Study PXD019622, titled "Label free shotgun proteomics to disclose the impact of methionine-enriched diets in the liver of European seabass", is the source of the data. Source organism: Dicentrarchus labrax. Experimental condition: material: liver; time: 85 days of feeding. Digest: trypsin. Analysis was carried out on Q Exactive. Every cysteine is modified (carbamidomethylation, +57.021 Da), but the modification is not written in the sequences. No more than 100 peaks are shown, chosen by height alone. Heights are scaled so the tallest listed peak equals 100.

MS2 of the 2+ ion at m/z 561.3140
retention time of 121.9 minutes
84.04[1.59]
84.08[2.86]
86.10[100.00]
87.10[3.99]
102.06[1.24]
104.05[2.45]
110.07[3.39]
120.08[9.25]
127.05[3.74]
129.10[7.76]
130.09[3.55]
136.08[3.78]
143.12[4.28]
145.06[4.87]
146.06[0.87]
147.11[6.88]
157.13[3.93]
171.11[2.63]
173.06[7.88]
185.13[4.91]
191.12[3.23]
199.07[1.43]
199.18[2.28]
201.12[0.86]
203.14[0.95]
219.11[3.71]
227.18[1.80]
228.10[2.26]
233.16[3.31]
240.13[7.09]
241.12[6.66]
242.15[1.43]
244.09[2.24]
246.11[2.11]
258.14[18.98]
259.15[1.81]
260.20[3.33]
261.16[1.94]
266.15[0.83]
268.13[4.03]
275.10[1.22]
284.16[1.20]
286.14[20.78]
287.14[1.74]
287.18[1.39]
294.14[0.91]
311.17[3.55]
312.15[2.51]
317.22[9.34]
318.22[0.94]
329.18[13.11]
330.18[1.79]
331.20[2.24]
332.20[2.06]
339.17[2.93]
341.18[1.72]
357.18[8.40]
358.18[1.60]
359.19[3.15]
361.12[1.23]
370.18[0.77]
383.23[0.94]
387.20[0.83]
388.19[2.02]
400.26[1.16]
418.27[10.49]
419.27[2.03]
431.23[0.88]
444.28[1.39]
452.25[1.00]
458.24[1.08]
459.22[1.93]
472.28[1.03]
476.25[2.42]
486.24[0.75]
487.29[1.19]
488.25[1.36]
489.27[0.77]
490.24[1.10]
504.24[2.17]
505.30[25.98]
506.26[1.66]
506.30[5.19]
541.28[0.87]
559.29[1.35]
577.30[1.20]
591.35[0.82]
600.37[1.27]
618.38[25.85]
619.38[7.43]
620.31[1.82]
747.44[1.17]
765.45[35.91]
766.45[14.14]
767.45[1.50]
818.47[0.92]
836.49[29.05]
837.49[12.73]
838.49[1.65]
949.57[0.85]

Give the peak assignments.
y1 (147.11), y2 (260.20), y3 (317.22), y4 (418.27), y5 (505.30), y6 (618.38), y7 (765.45), y7(2+) (383.23), y8 (836.49), y9 (949.57), b2 (173.06), b3 (286.14), b4 (357.18), b5 (504.24), y1-18 (129.10), y1-17 (130.09), y4-18 (400.26), y5-18 (487.29), y6-18 (600.37), y7-18 (747.44), y8-18 (818.47), b3-18 (268.13), b4-18 (339.17), b5-18 (486.24), a2 (145.06), a3 (258.14), a4 (329.18), a5 (476.25), internal-GL-28 (143.12), internal-LA-28 (157.13), internal-GL (171.11), internal-LA (185.13), internal-AF-28 (191.12), internal-LS (201.12), internal-AF (219.11), internal-STG-18 (228.10), internal-FL-28 (233.16), internal-GLA (242.15), internal-STG (246.11), internal-FL (261.16), internal-LAF (332.20), internal-LSTG (359.19), immonium K-17 (84.08), immonium L/I (86.10), immonium F (120.08), immonium L/I 13C (87.10), a2 13C (146.06), a3 13C (259.15), b3 13C (287.14), y3 13C (318.22), a4 13C (330.18), b4 13C (358.18), y4 13C (419.27), y5 13C (506.30), y6 13C (619.38), y7 13C (766.45), y7 13C2 (767.45), y8 13C (837.49), y8 13C2 (838.49)

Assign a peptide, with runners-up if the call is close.
DGLAFLSTGLK
Certainty: near certain

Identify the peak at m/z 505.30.
The peak at m/z 505.30 belongs to y5, i.e. the last 5 residues (STGLK), charge 1+.

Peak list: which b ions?
b2, b3, b4 and b5.